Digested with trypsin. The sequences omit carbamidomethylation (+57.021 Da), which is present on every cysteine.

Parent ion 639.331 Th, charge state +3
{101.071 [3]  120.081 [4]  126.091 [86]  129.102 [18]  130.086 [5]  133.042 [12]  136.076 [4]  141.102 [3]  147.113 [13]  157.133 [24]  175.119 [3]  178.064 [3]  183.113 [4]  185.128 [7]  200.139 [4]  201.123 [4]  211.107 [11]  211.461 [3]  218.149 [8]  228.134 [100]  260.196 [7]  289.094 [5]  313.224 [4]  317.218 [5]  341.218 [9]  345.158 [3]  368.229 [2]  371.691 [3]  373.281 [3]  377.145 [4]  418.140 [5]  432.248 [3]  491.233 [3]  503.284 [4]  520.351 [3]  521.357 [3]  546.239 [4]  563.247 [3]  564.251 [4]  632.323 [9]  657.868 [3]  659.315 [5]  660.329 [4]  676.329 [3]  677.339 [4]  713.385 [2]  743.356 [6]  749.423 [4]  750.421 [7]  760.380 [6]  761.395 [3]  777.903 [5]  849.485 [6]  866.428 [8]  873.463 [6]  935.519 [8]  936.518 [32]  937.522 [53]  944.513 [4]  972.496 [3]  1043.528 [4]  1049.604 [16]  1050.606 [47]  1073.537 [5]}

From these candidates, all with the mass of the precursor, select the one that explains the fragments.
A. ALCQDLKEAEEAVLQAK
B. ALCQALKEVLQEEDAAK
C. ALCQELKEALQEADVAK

ALCQELKEALQEADVAK, listed as C. Per candidate, the matched b and y ions number 5 for A, 5 for B and 16 for C.

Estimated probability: 0.99
Fragment assignments: y1 at 147.113 | y2 at 218.149 | y3 at 317.218 | y4 at 432.248 | y5 at 503.284 | y6 at 632.323 | y7 at 760.380 | y8 at 873.463 | y9 at 944.513 | y10 at 1073.537 | y12++ at 657.868 | y15++ at 866.428 | b2 at 185.128 | b3 at 345.158 | b8 at 972.496 | b9 at 1043.528 | y1-H2O at 129.102 | y1-NH3 at 130.086 | y2-H2O at 200.139 | y2-NH3 at 201.123 | y7-NH3 at 743.356 | y7-H2O++ at 371.691 | y13-H2O++ at 713.385 | y14-NH3++ at 777.903 | a2 at 157.133 | int. CQE at 418.140 | imm Q at 101.071 | imm C(cam) at 133.042 | y7 isotope at 761.395